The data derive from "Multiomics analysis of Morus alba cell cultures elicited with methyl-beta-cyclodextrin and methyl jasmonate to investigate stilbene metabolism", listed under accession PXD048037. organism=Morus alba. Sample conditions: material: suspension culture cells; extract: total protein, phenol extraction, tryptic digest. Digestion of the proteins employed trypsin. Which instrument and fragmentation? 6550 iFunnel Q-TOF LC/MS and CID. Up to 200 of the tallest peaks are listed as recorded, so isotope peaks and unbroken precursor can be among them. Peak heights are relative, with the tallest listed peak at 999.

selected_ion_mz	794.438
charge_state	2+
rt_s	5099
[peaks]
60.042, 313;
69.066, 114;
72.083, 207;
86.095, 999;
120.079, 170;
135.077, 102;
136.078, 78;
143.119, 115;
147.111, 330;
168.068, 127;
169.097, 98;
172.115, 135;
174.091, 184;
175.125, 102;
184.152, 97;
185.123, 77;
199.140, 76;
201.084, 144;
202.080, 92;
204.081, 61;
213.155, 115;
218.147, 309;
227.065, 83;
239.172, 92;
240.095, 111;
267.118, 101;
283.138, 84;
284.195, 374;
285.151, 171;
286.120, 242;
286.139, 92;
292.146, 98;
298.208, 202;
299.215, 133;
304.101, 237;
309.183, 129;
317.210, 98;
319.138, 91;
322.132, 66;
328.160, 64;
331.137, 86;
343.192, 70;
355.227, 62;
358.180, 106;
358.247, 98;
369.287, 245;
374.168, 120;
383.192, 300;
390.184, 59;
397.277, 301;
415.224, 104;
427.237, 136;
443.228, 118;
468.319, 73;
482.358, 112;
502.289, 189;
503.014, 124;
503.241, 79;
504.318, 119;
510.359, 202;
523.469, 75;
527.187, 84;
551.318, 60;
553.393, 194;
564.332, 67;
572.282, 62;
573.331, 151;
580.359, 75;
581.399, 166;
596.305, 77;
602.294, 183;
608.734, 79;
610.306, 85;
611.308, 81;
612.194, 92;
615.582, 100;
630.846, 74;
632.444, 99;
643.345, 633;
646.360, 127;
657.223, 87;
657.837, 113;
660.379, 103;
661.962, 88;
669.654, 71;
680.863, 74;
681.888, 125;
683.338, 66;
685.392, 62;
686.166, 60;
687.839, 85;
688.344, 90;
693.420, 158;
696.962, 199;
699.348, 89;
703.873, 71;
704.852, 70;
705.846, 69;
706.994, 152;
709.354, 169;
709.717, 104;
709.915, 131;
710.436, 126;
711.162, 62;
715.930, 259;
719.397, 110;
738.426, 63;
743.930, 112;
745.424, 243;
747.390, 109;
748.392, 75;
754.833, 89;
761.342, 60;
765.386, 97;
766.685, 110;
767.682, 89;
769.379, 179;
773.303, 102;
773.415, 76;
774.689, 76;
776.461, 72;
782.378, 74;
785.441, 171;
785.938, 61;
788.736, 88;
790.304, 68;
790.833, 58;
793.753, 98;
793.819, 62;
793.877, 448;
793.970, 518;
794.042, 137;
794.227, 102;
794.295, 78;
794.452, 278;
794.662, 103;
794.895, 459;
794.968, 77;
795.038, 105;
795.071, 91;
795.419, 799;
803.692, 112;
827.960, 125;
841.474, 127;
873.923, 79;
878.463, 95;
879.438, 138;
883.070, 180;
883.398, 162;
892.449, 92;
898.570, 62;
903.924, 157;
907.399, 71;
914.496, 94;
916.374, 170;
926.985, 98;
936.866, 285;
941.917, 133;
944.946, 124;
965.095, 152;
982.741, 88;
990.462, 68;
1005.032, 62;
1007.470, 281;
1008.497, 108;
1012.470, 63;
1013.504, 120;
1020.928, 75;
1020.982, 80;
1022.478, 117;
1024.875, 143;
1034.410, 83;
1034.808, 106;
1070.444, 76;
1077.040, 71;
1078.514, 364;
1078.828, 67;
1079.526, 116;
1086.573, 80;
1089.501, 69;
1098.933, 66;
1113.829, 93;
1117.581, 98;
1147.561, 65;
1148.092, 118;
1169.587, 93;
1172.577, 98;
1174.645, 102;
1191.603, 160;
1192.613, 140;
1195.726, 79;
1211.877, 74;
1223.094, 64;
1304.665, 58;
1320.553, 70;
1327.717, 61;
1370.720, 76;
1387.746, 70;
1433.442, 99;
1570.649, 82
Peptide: GLLLLAEMSSAGNLAK
Confidence: 90%
Not ruled out: none
Modified residues: none
Elemental formula: C69H122N18O22S
Cleavages seen: 10 of 15
Protein: Uridine 5'-monophosphate synthase (L484_023950, W9R0N2)
Position in protein: 358-373
Ions assigned: imm L/I (86.095), a2 (143.119), y1 (147.111), y2 (218.147), b3 (284.195), internal GNL (285.151), internal LLA (298.208), b4 (397.277), y5 (502.289), b5 (510.359), y6 (573.331), b6 (581.399), y12^2 (596.305), y7-NH3 (643.345), b7 (710.436), y8 (747.390), y8 iso1 (748.392), precursor-H2O^2 (785.441), precursor-H2O^2 iso1 (785.938), b8 (841.474), y10-NH3 (990.462), y10 (1007.470), y11 (1078.514), y11 iso1 (1079.526), b11 (1086.573), y12 (1191.603), y12 iso1 (1192.613), y13 (1304.665), b14 (1370.720)